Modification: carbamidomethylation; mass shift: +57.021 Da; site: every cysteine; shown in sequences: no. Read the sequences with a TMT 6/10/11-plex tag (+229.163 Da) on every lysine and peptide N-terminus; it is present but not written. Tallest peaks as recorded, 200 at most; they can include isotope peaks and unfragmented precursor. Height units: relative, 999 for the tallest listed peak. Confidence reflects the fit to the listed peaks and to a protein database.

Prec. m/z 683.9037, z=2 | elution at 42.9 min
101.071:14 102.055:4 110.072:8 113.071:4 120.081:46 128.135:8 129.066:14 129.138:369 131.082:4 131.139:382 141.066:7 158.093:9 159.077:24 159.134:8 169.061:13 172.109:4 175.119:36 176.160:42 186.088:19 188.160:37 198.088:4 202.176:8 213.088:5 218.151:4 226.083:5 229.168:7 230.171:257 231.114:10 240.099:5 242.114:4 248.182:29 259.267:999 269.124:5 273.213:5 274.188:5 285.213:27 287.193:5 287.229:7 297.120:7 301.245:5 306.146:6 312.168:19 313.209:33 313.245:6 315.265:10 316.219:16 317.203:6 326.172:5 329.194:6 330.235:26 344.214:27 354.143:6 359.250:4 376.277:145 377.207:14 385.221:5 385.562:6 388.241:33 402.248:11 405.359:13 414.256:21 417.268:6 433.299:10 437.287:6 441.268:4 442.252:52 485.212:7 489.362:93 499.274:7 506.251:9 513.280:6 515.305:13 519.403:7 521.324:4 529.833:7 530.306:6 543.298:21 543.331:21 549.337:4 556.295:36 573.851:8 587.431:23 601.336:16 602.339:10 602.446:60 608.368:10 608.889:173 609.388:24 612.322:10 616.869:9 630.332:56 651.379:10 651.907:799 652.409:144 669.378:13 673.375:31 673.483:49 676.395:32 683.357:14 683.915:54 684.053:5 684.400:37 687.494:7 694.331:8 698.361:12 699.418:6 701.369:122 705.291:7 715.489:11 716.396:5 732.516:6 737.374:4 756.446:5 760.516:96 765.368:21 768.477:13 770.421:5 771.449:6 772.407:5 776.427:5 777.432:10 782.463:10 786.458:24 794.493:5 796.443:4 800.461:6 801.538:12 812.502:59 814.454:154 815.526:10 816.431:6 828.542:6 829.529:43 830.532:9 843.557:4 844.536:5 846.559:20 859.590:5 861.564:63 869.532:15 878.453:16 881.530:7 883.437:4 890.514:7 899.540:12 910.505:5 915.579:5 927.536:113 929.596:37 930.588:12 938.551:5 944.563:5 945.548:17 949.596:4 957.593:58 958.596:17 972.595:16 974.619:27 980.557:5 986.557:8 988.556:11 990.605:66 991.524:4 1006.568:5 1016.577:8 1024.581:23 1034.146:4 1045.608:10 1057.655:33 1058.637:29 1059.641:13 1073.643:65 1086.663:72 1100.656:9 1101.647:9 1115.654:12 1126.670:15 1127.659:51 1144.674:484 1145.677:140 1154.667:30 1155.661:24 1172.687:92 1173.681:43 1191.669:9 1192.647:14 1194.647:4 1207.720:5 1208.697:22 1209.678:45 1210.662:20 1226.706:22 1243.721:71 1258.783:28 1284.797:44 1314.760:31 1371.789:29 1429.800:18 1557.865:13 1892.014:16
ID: M(ox)ETSALLK (prob. 90%)
Chemical formula: C54[13C]8H109N11[15N]2O18S
Theoretical neutral mass: 1365.7943 Da
Precursor error: -1.1 ppm
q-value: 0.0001
Protein match: Uncharacterized protein YdcI (ydcI, O31489)
Observed mass: 1365.793 Da
Order not fixed by the main ion series: none
Interpreted peaks: imm. E = 102.055 | reporter = 128.135 | reporter = 129.138 | reporter = 131.139 | intact tag = 230.171 | y1-NH3 = 359.250 | y1 = 376.277 | b1 = 377.207 | b2-CH4SO = 442.252 | y2 = 489.362 | b2 = 506.251 | b3-CH4SO = 543.298 | y3 = 602.446 | b4-CH4SO = 630.332 | precursor-CH4SO 2+ = 651.907 | precursor-CH4SO 2+ M+1 = 652.409 | y4 = 673.483 | b4 = 694.331 | b5-CH4SO = 701.369 | a5 = 737.374 | y5 = 760.516 | b5 = 765.368 | b6-CH4SO = 814.454 | y6-H2O = 843.557 | y6-NH3 = 844.536 | y6 = 861.564 | b6 = 878.453 | b7-CH4SO = 927.536 | y7-H2O = 972.595 | y7 = 990.605

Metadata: organism=Bacillus subtilis PY79. Recorded for this sample: strain: PY79; material: mature spores; extract: high pH reversed-phase peptide fraction; fraction: 4. Protease: trypsin. Data were collected on Orbitrap Fusion.